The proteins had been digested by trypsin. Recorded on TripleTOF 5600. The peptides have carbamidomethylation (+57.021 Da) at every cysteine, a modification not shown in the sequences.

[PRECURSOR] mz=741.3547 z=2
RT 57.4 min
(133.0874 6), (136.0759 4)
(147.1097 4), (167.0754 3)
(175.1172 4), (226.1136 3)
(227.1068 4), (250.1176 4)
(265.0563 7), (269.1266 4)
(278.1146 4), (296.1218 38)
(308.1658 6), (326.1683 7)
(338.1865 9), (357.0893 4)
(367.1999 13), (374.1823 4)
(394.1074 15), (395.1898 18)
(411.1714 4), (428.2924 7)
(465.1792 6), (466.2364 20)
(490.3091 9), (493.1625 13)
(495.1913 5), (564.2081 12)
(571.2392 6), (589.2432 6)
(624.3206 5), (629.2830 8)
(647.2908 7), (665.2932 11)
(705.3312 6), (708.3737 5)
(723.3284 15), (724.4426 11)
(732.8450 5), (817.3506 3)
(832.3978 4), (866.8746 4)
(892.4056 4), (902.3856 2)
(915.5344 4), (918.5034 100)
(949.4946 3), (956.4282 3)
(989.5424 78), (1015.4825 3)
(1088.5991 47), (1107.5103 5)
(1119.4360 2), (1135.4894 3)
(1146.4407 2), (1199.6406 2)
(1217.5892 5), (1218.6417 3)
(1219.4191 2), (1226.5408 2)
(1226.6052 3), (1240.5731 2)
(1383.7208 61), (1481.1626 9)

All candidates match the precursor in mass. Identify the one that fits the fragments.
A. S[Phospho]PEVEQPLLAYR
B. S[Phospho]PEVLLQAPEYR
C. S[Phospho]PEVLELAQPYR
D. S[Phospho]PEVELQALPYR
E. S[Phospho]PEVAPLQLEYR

Answer: E
b and y ions matched: 7 for A, 8 for B, 7 for C, 7 for D and 12 for E.

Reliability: 0.99
What each peak is: 136.08 is imm. Y | 175.12 is y1 | 265.06 is b2 | 296.12 is b3-H3PO4 | 326.17 is int(PEV) | 338.19 is y2 | 394.11 is b3 | 395.19 is b4-H3PO4 | 466.24 is b5-H3PO4 | 493.16 is b4 | 564.21 is b5 | 708.37 is y5 | 732.85 is prec-NH3 2+ | 902.39 is b8 | 918.50 is y7 | 989.54 is y8 | 1015.48 is b9 | 1088.60 is y9 | 1199.64 is y10-H2O